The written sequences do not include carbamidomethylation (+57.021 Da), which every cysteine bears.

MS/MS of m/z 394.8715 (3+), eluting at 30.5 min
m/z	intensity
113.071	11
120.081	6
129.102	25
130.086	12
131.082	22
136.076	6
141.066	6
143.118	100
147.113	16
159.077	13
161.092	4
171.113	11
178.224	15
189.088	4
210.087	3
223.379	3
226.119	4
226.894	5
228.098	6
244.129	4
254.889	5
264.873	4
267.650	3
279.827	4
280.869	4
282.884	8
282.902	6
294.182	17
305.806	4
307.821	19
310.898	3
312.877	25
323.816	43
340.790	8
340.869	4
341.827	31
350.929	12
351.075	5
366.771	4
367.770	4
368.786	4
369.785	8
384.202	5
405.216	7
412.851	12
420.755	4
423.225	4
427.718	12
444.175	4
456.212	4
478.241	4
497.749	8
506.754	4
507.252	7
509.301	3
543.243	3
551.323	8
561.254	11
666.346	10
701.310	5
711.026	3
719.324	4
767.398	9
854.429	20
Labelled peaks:
147.11: y1
294.18: y2
423.23: y3
551.32: y4
666.35: y5
767.40: y6
384.20: y6++
854.43: y7
427.72: y7++
478.24: y8++
506.75: y9++
171.11: b2
129.10: y1-H2O
130.09: y1-NH3
405.22: y3-H2O
267.65: y4-NH3++
497.75: y9-H2O++
143.12: a2
120.08: immonium F
Proposed sequence: GLGTSTDKEFK [0.99]
Mods: none
Elemental formula: C51H83N13O19
Mass error: -0.1 ppm
Intensity explained: 43%
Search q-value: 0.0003
From protein: DNA topoisomerase 2 (PBANKA_1011400, A0A509AJ99)
Position in protein: 657-667
Taxon: Plasmodium berghei
Neutral mass: 1181.593 Da

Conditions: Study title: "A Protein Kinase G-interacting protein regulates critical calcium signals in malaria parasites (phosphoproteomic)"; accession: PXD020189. The sample was taken from Plasmodium berghei ANKA. Sample conditions: strain: ANKA. Protease: trypsin. Recorded on Orbitrap Fusion Lumos.